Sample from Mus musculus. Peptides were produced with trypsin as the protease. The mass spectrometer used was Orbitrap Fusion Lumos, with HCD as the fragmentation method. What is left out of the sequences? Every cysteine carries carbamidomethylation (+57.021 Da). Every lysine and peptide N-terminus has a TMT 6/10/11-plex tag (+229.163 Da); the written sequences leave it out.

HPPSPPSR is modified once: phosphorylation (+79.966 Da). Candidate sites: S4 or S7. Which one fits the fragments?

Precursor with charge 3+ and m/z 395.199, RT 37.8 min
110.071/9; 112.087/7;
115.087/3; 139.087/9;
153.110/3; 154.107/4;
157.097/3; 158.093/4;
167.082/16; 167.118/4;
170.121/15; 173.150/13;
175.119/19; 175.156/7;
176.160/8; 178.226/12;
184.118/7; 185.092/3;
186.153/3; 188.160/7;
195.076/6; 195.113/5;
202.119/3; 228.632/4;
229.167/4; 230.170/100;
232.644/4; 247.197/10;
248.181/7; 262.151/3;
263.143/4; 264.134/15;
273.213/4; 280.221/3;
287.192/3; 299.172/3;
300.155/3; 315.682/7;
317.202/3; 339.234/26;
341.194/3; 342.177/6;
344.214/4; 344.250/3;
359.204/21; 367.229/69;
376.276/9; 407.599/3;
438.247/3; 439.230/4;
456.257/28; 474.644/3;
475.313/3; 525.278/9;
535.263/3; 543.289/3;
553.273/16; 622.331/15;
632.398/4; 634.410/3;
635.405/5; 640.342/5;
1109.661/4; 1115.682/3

The modified site is S4, giving HPPS(ph)PPSR. Placement on S4 fits y4 2+ at 228.632, y2 at 262.151 and y3 at 359.204; placement on S7 does not.

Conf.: almost certain, 99%
Peak assignments: immonium H at 110.071; immonium R-NH3 at 112.087; int PS-CO at 157.097; y1-NH3 at 158.093; int PS-H2O at 167.082; int PP-CO at 167.118; y1 at 175.119; b1 2+ at 184.118; int PS at 185.092; int PP at 195.113; y4 2+ at 228.632; intact tag at 230.170; b2 2+ at 232.644; y2 at 262.151; y5-H3PO4 2+ at 263.143; b4-H3PO4 2+ at 315.682; a1 at 339.234; y3-H2O at 341.194; y3-NH3 at 342.177; y3 at 359.204; b1 at 367.229; y4-H2O at 438.247; y4-NH3 at 439.230; y4 at 456.257; y5-H3PO4 at 525.278; y6-H3PO4 at 622.331